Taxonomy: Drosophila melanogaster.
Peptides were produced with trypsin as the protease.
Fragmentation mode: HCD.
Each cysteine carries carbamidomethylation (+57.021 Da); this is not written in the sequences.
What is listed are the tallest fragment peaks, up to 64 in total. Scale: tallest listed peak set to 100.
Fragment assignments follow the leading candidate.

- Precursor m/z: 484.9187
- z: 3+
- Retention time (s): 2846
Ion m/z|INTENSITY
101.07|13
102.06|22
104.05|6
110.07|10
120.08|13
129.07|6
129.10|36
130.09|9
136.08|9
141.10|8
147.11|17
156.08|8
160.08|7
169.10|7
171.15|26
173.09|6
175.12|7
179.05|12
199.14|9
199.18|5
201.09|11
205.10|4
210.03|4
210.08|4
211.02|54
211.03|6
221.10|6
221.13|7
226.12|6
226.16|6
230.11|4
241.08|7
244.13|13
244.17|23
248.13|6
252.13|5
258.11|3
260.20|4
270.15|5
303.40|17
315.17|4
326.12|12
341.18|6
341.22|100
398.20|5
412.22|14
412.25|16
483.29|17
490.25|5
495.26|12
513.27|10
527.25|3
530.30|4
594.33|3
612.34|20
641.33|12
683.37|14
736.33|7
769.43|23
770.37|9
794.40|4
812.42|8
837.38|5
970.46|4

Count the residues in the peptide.
14 residues in total.

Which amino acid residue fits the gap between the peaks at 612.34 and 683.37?
The observed gap, 71.03, agrees with the residue mass of alanine (A), 71.04.

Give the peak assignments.
mz,ion
147.11,y1 +K
244.17,y2 +P
341.22,y3 +P
412.25,y4 +A
483.29,y5 +A
612.34,y6 +E
683.37,y7 +A
812.42,y8 +E
244.13,b2 +KD
341.18,b3 +P
412.22,b4 +A
513.27,b5 +T
641.33,b6 +Q
770.37,b7 +E
970.46,b9 +AE
129.10,y1-H2O
130.09,y1-NH3
226.16,y2-H2O
594.33,y6-H2O
794.40,y8-H2O
398.20,y8-NH3^2+
226.12,b2-H2O
495.26,b5-H2O
248.13,b5-H2O^2+
141.10,int(PA-CO)
169.10,int(PA)
173.09,int(AT)
201.09,int(EA)
230.11,int(TQ)
252.13,int(PAT-H2O)
258.11,int(QE)
270.15,int(PAT)
527.25,int(PATQE)
101.07,Imm-Q
102.06,Imm-E

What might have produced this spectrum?
KDPATQEAEAAPPK
Reliability: 99%
Also possible: nothing close

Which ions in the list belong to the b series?
b2, b3, b4, b5, b6, b7 and b9.

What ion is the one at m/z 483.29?
At m/z 483.29 the ion is y5, which denotes the last 5 residues (AAPPK), charge 1+.

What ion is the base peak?
The m/z 341.22 peak is y3, meaning the last 3 residues (PPK), charge 1+.

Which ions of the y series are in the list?
y1, y2, y3, y4, y5, y6, y7 and y8.